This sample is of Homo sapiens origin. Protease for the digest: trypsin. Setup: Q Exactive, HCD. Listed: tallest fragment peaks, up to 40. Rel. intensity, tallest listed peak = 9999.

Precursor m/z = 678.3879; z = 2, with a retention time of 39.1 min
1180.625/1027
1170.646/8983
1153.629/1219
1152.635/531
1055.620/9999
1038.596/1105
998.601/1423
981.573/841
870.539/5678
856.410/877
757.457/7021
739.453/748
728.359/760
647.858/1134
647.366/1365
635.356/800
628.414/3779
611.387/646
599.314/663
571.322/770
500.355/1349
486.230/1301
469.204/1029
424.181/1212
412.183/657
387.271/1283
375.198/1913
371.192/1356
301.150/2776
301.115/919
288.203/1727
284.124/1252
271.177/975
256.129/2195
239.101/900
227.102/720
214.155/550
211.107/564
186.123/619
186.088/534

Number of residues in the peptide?
Residues: 11.

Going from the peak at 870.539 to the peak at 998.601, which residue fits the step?
For a gap of 128.062, the match is glutamine (Q), with residue mass 128.059.

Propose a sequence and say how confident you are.
- (+57.02)-KDGQIEQLVLR (confidence 0.85)

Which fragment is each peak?
288.203 -> y2+; 387.271 -> y3+; 500.355 -> y4+; 628.414 -> y5+; 757.457 -> y6+; 870.539 -> y7+; 998.601 -> y8+; 1055.620 -> y9+; 1170.646 -> y10+; 186.123 -> b1+; 301.150 -> b2+; 486.230 -> b4+; 599.314 -> b5+; 728.359 -> b6+; 856.410 -> b7+; 271.177 -> y2-NH3+; 611.387 -> y5-NH3+; 739.453 -> y6-H2O+; 981.573 -> y8-NH3+; 1038.596 -> y9-NH3+; 1152.635 -> y10-H2O+; 1153.629 -> y10-NH3+; 284.124 -> b2-NH3+; 469.204 -> b4-NH3+; 571.322 -> a5+; 186.088 -> int GQ; 301.115 -> int DGQ; 371.192 -> int QIE